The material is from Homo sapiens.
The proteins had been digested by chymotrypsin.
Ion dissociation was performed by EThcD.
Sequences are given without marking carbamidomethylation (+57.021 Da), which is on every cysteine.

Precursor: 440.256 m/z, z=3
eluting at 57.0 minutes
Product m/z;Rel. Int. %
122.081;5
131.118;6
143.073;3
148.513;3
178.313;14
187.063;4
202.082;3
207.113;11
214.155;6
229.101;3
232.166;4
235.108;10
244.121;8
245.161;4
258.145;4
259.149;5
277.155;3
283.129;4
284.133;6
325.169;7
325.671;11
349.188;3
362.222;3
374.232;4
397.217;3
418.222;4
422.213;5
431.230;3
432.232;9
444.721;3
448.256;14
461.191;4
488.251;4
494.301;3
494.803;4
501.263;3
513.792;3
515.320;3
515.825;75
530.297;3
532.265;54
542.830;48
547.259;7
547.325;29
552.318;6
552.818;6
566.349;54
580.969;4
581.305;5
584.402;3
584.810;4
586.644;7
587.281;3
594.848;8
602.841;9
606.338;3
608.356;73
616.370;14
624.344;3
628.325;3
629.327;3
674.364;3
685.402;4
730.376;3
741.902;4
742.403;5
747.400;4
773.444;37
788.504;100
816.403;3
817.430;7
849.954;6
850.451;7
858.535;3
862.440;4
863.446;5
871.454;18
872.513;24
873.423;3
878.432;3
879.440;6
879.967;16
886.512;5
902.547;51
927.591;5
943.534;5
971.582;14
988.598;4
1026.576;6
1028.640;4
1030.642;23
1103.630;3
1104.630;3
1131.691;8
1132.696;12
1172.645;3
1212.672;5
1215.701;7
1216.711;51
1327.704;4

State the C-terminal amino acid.
The residue is tryptophan (W).

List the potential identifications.
SFPVVIKNKTW (near certain, 99%)

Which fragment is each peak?
a2 = 207.113; b2 = 235.108; c3 = 349.188; y9 3+ = 362.222; z3 = 418.222; b4 = 431.230; c4 = 448.256; y8 2+ = 494.301; c9 2+ = 515.825; b5 = 530.297; z4 = 532.265; y9 2+ = 542.830; c5 = 547.325; c10 2+ = 566.349; z10 2+ = 608.356; y10 2+ = 616.370; z6 = 773.444; c7 = 788.504; z7 = 872.513; c8 = 902.547; z8 = 971.582; c9 = 1030.642; c10 = 1131.691; z10 = 1215.701; z10+H = 1216.711